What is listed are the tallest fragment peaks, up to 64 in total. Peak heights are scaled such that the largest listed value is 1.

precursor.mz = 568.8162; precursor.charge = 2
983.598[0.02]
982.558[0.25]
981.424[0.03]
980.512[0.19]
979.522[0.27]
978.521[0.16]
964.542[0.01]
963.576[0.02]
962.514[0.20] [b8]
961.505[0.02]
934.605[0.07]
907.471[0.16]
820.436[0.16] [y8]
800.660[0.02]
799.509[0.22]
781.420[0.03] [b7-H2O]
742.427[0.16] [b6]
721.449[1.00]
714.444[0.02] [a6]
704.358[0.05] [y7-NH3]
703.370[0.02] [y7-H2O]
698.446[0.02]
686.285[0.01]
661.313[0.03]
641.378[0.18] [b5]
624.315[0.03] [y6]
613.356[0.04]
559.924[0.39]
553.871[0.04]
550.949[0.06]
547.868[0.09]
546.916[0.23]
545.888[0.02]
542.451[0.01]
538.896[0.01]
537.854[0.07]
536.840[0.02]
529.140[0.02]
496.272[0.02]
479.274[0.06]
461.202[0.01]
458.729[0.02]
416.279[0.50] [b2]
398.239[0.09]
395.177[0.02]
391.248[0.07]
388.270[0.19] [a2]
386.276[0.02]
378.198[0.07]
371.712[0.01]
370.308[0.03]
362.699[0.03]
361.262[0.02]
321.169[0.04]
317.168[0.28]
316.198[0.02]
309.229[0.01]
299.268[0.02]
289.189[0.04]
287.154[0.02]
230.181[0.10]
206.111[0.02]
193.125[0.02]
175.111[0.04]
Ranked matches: {"(tmt)-SVPGATGYR": "very high, 99%"}
PTMs: a TMT 6/10/11-plex tag on the N-terminus
Precursor mass error: -0.9 ppm
Matched intensity: 25%
Bonds covered: 6 of 8
Observed mass: 1135.618 Da

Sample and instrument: The sample was prepared from Homo sapiens. Protein cleavage by trypsin. Fragment spectra were generated by CID and measured on Orbitrap Fusion Lumos.